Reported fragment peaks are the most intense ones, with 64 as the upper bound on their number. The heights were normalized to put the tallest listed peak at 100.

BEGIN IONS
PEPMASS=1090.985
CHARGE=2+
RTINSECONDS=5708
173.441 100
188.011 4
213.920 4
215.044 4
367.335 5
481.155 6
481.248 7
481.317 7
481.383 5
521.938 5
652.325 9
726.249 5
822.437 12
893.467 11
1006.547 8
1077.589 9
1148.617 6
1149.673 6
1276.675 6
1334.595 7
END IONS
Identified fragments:
- y5, 652.325
- y7 +AV, 822.437
- y8 +A, 893.467
- y9 +L, 1006.547
- y10 +A, 1077.589
- y11 +A, 1148.617
- y12 +Q, 1276.675
- b2-H2O, 215.044
Interpretation: AC[+58.0055]DDPDTEQAALAAVDYINK
Reliability: probable
Modified residues: carboxymethylation on C2
Elemental formula: C91H141N23O37S
Calculated mass: 2179.9579 Da
Intensity explained: 29%
Protein match: Alpha-2-HS-glycoprotein (AHSG, P12763)
Order not shown by the fragments: A1-E8, A14-V15, D16-K20

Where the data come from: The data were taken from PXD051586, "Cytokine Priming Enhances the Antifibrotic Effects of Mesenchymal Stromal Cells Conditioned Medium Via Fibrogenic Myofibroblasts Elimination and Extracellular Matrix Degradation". The sample was taken from Homo sapiens. Conditions of this sample: strain: adipose-derived mesenchymal stromal cells; material: conditioned medium; treatment: none (resting); extract: proteins retained on 3 kDa filter. The protease here was trypsin. Measured on Orbitrap Fusion.